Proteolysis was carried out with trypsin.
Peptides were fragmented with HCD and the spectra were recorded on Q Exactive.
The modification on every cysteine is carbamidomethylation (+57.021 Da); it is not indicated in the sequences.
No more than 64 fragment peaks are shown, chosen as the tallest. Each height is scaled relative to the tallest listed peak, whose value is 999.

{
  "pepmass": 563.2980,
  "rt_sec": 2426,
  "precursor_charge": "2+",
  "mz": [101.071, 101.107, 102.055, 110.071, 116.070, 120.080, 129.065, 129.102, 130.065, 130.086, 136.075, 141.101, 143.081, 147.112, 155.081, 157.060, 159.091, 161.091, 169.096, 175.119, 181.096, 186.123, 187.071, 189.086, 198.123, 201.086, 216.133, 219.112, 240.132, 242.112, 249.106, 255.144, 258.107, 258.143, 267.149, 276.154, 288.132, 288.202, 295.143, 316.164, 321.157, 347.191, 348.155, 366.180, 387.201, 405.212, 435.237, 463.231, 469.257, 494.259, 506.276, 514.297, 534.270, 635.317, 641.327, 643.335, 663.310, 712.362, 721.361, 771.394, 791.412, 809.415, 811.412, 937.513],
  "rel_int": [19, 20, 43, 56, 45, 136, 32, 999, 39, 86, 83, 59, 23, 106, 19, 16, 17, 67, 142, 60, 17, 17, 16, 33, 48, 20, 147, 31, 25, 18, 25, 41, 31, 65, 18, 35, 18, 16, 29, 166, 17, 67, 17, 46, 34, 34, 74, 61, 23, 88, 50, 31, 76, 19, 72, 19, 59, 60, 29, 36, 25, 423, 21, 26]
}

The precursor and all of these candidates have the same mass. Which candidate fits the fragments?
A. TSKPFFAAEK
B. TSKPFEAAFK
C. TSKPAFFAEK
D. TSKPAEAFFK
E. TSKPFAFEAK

The answer is C. Matched b and y ions: 9 for A, 7 for B, 11 for C, 8 for D and 9 for E.

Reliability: almost certain, 99%
Interpreted peaks:
* 147.11 = y1
* 276.15 = y2
* 347.19 = y3
* 494.26 = y4
* 641.33 = y5
* 712.36 = y6
* 809.42 = y7
* 405.21 = y7 2+
* 937.51 = y8
* 469.26 = y8 2+
* 189.09 = b2
* 129.10 = y1-H2O
* 130.09 = y1-NH3
* 258.14 = y2-H2O
* 791.41 = y7-H2O
* 161.09 = a2
* 316.16 = PAF internal
* 348.16 = FAE internal
* 366.18 = AFF internal
* 463.23 = PAFF internal
* 534.27 = PAFFA internal
* 663.31 = PAFFAE internal
* 101.11 = K immonium
* 102.06 = E immonium
* 120.08 = F immonium